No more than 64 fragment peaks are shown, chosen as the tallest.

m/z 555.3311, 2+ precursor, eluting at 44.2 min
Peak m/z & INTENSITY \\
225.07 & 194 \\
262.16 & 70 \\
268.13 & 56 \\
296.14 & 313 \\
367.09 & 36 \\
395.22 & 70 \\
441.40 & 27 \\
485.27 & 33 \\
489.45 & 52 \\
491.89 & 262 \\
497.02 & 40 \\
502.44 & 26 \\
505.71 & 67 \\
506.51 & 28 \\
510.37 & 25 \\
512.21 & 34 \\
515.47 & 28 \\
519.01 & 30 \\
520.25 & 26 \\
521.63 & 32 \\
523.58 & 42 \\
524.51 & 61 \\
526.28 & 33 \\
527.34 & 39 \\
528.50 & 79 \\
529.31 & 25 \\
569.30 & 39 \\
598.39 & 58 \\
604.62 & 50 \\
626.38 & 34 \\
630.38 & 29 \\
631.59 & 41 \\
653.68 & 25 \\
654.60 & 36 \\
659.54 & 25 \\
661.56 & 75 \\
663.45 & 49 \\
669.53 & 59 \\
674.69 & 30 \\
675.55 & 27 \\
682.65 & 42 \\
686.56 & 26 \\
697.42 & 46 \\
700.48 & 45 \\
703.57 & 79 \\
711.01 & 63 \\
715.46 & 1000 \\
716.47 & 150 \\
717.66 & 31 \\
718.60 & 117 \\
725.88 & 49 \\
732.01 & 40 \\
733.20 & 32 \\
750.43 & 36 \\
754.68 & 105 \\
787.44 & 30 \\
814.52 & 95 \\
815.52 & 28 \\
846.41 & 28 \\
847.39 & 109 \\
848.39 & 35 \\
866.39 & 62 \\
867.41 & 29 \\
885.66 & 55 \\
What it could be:
  [Formyl]-VPAVPETLKK [toss-up]
Neutral mass: 1108.648 Da
What each peak is: {"225.07": "b(2)", "268.13": "a(3)", "296.14": "b(3)", "395.22": "b(4)", "489.45": "y(4)", "491.89": "y(9) 2+", "697.42": "y(6)-H2O", "715.46": "y(6)", "716.47": "y(6) isotope", "814.52": "y(7)", "815.52": "y(7) isotope"}

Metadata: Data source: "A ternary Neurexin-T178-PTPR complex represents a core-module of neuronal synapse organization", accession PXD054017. Organisms in this study: Mus musculus and Rattus norvegicus. Sample details: material: brain membrane fraction; treatment: affinity purification with anti-GBRG2; method: Orbitrap Elite, CID top10. Protein digestion was performed with trypsin. The data were collected using CID fragmentation. Fragment masses are of low resolution, good to about 0.5 m/z.